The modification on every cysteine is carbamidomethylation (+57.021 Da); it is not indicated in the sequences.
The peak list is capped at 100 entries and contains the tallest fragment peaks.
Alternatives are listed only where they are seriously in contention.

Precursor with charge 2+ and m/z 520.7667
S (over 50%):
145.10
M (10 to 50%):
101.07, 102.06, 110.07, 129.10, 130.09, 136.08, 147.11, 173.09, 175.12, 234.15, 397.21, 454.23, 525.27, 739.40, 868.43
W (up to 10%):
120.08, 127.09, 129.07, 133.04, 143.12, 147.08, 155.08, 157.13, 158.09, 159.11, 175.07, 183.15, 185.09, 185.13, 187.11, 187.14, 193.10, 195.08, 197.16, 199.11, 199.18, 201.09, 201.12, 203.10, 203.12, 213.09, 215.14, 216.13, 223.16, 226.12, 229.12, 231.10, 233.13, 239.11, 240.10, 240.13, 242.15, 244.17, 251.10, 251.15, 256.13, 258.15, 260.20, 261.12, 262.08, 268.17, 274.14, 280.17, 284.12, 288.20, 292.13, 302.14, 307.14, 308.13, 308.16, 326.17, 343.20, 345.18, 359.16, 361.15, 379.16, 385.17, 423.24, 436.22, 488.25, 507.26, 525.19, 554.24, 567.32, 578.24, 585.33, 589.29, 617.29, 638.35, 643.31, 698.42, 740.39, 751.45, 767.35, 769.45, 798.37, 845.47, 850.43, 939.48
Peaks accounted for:
  147.11 y1
  234.15 y2
  397.21 y3
  454.23 y4
  525.27 y5
  638.35 y6
  739.40 y7
  868.43 y8
  939.48 y9
  173.09 b2
  302.14 b3
  129.10 y1-H2O
  130.09 y1-NH3
  216.13 y2-H2O
  436.22 y4-H2O
  507.26 y5-H2O
  850.43 y8-H2O
  155.08 b2-H2O
  284.12 b3-H2O
  385.17 b4-H2O
  145.10 a2
  274.14 a3
  101.07 internal-AG-CO
  129.07 internal-AG
  157.13 internal-IA-CO
  185.13 internal-IA
  187.14 internal-TI-CO
  201.09 internal-AE
  203.10 internal-ET-CO
  213.09 internal-ET-H2O
  215.14 internal-TI
  231.10 internal-ET
  242.15 internal-IAG
  251.10 internal-YS
  292.13 internal-AGY
  308.13 internal-GYS
  343.20 internal-TIAG
  379.16 internal-AGYS
  102.06 immonium E
  136.08 immonium Y
Best candidate: TAETIAGYSK
Probability: 0.99
PTMs: none; Chemical formula: C45H73N11O17; Precursor error: +0.2 ppm; Intensity explained: 77%; Backbone bonds with an ion: 9 of 9; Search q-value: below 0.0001; Order not fixed by the main ion series: none

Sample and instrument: Organism of origin: Neurospora crassa. Recorded for this sample: strain: FGSC 2489; genotype: wild type; medium: Vogel's salts, pre-grown on 2% sucrose; treatment: D-xylose; dose: 2 mM; time: 2 minute. Cleaved with trypsin. The instrument used was Q Exactive.